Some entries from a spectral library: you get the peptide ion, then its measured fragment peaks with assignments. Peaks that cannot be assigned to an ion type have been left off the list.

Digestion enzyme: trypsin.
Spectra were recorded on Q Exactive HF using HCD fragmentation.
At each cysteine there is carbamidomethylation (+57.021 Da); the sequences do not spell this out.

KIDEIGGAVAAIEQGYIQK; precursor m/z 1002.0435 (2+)
129.102 100 y1-H2O
130.086 10 y1-NH3
136.076 32 imm(Y)
147.113 19 y1
186.088 5 int. QG
214.192 12 a2
224.176 5 b2-H2O
229.118 5 int. ID
240.099 4 int. EQ-H2O
242.150 16 int. IQ
242.187 10 b2
245.077 12 int. DE
257.161 28 y2-H2O
258.109 5 int. EQ
258.144 40 y2-NH3
275.172 33 y2
285.157 4 int. GGAV
297.120 4 int. EQG-H2O
299.172 4 int. IGGA
315.129 4 int. EQG
339.206 7 b3-H2O
349.151 6 int. QGY
357.215 21 b3
358.161 19 int. IDE
388.256 28 y3
428.215 4 int. IEQG
458.263 14 a4
462.237 4 int. QGYI
468.247 10 b4-H2O
469.230 6 b4-NH3
471.247 4 int. IDEI
486.257 19 b4
551.321 11 y4
571.346 39 a5
581.331 6 b5-H2O
599.342 31 b5
608.341 33 y5
628.369 5 a6
656.362 9 b6
718.381 4 b15-NH3 2+
719.371 13 y6-NH3
736.400 23 y6
756.424 9 a8
766.407 6 b8-H2O
784.418 27 b8
847.434 8 y7-H2O
865.446 36 y7
883.491 27 b9
954.526 18 b10
978.526 20 y8
1025.564 26 b11
1049.563 28 y9
1120.601 48 y10
1138.647 20 b12
1219.670 27 y11
1267.688 13 b13
1290.704 11 y12
1347.726 20 y13
1387.727 5 y14-NH3
1395.757 5 b14
1404.752 73 y14
1452.773 8 b15
1517.833 18 y15
1615.835 11 b16
1646.883 7 y16
1728.925 7 b17
1761.911 13 y17
Confidence: very high

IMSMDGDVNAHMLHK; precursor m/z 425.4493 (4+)
129.102 100 y1-H2O
130.086 49 y1-NH3
147.113 73 y1
217.137 77 a2
245.132 48 b2
266.161 16 y2-H2O
284.171 26 y2
314.152 19 b3-H2O
332.164 70 b3
397.256 15 y3
528.297 13 y4
561.278 7 y10 2+
665.358 20 y5
850.434 9 y7
Confidence: very high

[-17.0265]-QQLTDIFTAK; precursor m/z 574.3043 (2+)
120.081 97 imm(F)
129.102 42 y1-H2O
130.086 25 y1-NH3
145.097 3 int. TA-CO
147.113 50 y1
155.081 3 int. TA-H2O
173.092 3 int. TA
187.144 18 int. LT-CO
197.129 11 int. LT-H2O
200.140 10 y2-H2O
201.123 22 y2-NH3
212.103 38 a2
215.139 18 int. LT
217.081 8 int. TD
218.150 38 y2
221.129 4 int. FT-CO
223.071 7 b2-NH3
229.119 12 int. DI
233.166 5 int. IF-CO
240.098 100 b2
249.124 8 int. FT
261.160 6 int. IF
301.187 3 y3-H2O
312.156 9 int. LTD-H2O
319.198 47 y3
325.187 12 a3
330.167 17 int. LTD
336.157 6 b3-NH3
353.182 22 b3
376.188 5 int. DIF
436.218 11 b4-H2O
448.259 6 y4-H2O
454.231 10 b4
466.267 42 y4
477.237 6 int. TDIF
551.245 12 b5-H2O
569.259 4 b5
579.351 23 y5
694.377 38 y6
777.417 5 y7-H2O
795.426 45 y7
890.499 3 y8-H2O
908.507 12 y8
Confidence: very high

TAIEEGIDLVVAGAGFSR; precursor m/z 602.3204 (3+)
120.081 100 imm(F)
145.097 50 a2
155.080 6 b2-H2O
173.092 50 b2
175.119 37 y1
228.135 17 int. VAG
245.127 11 y2-NH3
286.177 10 b3
466.245 33 y4
520.247 8 y5-NH3
537.280 13 y5
594.299 86 y6
665.336 69 y7
714.367 8 b7
764.404 51 y8
829.398 29 b8
863.476 10 y9
942.474 12 b9
Confidence: very high

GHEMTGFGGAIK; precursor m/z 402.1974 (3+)
120.081 100 imm(F)
129.066 1 int. GA
129.102 14 y1-H2O
130.086 8 y1-NH3
141.066 3 int. TG-H2O
147.113 16 y1
159.076 1 int. TG
167.093 2 a2
177.102 5 int. GF-CO
186.087 5 int. GGA
195.088 10 b2
205.098 1 int. GF
260.197 6 y2
299.171 1 int. GGAI
306.119 1 b3-H2O
324.130 10 b3
331.237 2 y3
333.156 1 int. FGGA
388.255 3 y4
445.278 14 y5
455.167 1 b4
538.212 1 b5-H2O
592.339 2 y6
595.230 2 b6-H2O
613.239 4 b6
649.368 2 y7
Confidence: very high